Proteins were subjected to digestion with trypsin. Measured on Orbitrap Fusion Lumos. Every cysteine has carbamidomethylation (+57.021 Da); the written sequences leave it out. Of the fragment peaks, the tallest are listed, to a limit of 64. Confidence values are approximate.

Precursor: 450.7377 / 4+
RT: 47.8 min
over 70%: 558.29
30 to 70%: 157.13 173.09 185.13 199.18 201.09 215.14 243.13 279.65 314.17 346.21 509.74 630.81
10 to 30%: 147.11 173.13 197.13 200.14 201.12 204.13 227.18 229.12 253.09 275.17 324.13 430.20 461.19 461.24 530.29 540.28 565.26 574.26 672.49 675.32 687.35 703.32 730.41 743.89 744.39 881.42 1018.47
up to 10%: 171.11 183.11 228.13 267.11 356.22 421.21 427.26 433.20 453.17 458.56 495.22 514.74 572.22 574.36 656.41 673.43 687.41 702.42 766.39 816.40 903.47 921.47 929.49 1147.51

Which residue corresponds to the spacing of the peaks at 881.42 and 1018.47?
The distance between the peaks is 137.05, which fits the residue mass of histidine (H), 137.06.

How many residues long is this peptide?
17 residues in total.

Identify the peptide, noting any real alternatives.
LAELLLEHDAHPN(+0.98)AAGK
Estimated probability: 99%

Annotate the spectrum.
y6 (558.29); int AE (201.09); a2 (157.13); y4 (346.21); y10++ (509.74); int EL-CO (215.14); y12++ (630.81); b2 (185.13); b3 (314.17); int EL (243.13); int AE-CO (173.09); int LL-CO (199.18); y6++ (279.65); int LL (227.18); y2 (204.13); y13++ (687.35); y11++ (574.26); y11-H2O++ (565.26); y5 (461.24); y14++ isotope (744.39); y3 (275.17); y9 (881.42); y14++ (743.89); y10 (1018.47); y1 (147.11); int HDA (324.13); int HDAH (461.19); int HD (253.09); int EH (267.11); b4 (427.26); y8 (766.39); y13+++ (458.56); int ELL (356.22); y11 (1147.51); int LEHD (495.22); int EHDA (453.17)

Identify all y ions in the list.
y1, y2, y3, y4, y5, y6, y8, y9, y10, y11, y12, y13 and y14.

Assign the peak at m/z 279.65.
At m/z 279.65: y6++, corresponding to the last 6 residues (PNAAGK), charge 2+.